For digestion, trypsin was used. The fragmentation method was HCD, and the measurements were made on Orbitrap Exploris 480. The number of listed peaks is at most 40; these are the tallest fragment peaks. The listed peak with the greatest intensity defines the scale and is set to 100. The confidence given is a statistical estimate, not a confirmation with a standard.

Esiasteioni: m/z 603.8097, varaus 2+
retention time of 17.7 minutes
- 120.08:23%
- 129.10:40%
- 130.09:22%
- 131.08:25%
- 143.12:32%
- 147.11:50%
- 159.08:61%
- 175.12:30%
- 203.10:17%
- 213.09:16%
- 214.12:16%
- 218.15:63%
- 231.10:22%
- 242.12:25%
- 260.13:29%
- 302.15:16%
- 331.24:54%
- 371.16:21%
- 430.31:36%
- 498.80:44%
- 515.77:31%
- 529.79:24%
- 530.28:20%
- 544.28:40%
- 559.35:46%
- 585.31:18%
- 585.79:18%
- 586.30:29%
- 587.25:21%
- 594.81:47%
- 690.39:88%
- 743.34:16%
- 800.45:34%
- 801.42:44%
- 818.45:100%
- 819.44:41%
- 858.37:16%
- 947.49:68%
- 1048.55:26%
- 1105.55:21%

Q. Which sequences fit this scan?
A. TGTEQMEVLAK
Estimated probability: 99%

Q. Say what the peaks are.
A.
* 129.10 = y(1)-H2O
* 130.09 = y(1)-NH3
* 131.08 = a(2)
* 147.11 = y(1)
* 159.08 = b(2)
* 203.10 = int. TE-CO
* 213.09 = int. TE-H2O
* 218.15 = y(2)
* 231.10 = int. TE
* 242.12 = b(3)-H2O
* 260.13 = b(3)
* 331.24 = y(3)
* 371.16 = b(4)-H2O
* 430.31 = y(4)
* 515.77 = y(9)-H2O²⁺
* 544.28 = y(10)-H2O²⁺
* 559.35 = y(5)
* 594.81 = precursor-H2O²⁺
* 690.39 = y(6)
* 801.42 = y(7)-NH3
* 818.45 = y(7)
* 858.37 = b(8)-H2O
* 947.49 = y(8)
* 1048.55 = y(9)
* 1105.55 = y(10)

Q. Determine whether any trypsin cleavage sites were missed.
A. It has none.

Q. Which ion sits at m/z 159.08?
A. That peak, m/z 159.08, is b(2): the first 2 residues (TG), charge 1+.

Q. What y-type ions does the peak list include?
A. y1, y2, y3, y4, y5, y6, y7, y8, y9 and y10.

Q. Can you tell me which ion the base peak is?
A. m/z 818.45 corresponds to y(7), i.e. the last 7 residues (QMEVLAK), charge 1+.